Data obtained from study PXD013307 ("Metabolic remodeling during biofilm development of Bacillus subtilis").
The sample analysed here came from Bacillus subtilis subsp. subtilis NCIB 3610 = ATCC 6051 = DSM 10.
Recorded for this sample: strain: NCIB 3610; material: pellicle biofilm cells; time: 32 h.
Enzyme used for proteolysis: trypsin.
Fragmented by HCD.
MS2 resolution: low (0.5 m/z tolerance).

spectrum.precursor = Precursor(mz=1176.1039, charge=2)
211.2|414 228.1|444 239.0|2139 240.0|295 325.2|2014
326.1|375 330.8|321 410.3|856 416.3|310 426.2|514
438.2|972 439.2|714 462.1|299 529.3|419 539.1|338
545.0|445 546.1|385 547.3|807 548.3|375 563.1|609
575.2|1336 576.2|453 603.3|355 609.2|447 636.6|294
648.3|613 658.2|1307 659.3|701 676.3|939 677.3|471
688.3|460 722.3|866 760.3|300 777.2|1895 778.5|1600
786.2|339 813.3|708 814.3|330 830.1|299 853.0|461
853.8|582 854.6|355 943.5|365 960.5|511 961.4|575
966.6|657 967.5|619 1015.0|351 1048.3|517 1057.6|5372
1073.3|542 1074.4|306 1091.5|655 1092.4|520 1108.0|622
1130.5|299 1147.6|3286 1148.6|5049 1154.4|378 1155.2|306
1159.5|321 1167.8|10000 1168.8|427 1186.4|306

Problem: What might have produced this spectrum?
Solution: HTPLNIHFMLPSSVPAASFER
Posterior probability: 99%
Lower-ranked matches: none in contention

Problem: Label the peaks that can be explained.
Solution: {"b2": 239.0, "y5": 609.2, "a6": 648.3, "b6-H2O": 658.2, "b6": 676.3, "b6 M+1": 677.3, "y7-NH3": 760.3, "y7": 777.2, "b7": 813.3, "b7 M+1": 814.3, "b8-NH3": 943.5, "b8": 960.5, "b9-H2O": 1073.3, "b9": 1091.5, "b9 M+1": 1092.4, "y11-NH3": 1130.5, "y11": 1147.6}

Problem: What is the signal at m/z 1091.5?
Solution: At m/z 1091.5 the ion is b9, which denotes the first 9 residues (HTPLNIHFM), charge 1+.

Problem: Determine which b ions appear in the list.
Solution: b2, b6, b7, b8 and b9.

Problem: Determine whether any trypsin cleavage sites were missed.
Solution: No missed cleavages.

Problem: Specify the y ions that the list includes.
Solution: y5, y7 and y11.